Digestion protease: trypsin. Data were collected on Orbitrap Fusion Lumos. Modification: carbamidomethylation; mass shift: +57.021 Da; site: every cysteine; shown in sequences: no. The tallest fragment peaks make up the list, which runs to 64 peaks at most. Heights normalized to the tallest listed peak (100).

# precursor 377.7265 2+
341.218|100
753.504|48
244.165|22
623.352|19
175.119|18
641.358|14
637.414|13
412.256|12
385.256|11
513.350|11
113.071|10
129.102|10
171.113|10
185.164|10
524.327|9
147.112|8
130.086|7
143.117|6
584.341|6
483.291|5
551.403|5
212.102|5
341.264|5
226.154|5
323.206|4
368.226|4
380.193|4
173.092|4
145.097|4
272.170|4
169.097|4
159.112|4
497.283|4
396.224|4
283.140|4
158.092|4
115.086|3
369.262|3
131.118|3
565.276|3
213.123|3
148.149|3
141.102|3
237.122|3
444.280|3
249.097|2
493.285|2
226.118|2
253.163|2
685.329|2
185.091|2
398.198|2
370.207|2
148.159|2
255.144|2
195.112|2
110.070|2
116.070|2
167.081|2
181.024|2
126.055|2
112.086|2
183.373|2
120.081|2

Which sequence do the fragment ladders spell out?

The precursor sits at m/z 377.7265 with charge 2+, so the neutral mass is 753.438 Da.

y series | from C-terminus | start H2O + H+ (19.018):
y1 147.112: +128.094 = K
y2 244.165: +97.053 = P
y3 341.218: +97.053 = P
y4 412.256: +71.038 = A
y5 483.291: +71.035 = A
y6 584.341: +101.050 = T
y7 641.358: +57.017 = G
Intact peptide (MH+) less the final y ion: 113.09 = L/I

Sequence matched: LGTAAPPK (theoretical mass 753.438 Da). Note that the steps do not separate L from I.

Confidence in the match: 0.99
Annotation:
m/z 147.11: y1+
m/z 244.17: y2+
m/z 341.22: y3+
m/z 412.26: y4+
m/z 483.29: y5+
m/z 584.34: y6+
m/z 641.36: y7+
m/z 171.11: b2+
m/z 129.10: y1-H2O+
m/z 130.09: y1-NH3+
m/z 226.15: y2-H2O+
m/z 323.21: y3-H2O+
m/z 623.35: y7-H2O+
m/z 396.22: b5-H2O+
m/z 143.12: a2+
m/z 141.10: internal AP-CO
m/z 145.10: internal TA-CO
m/z 169.10: internal AP
m/z 173.09: internal TA
m/z 195.11: internal PP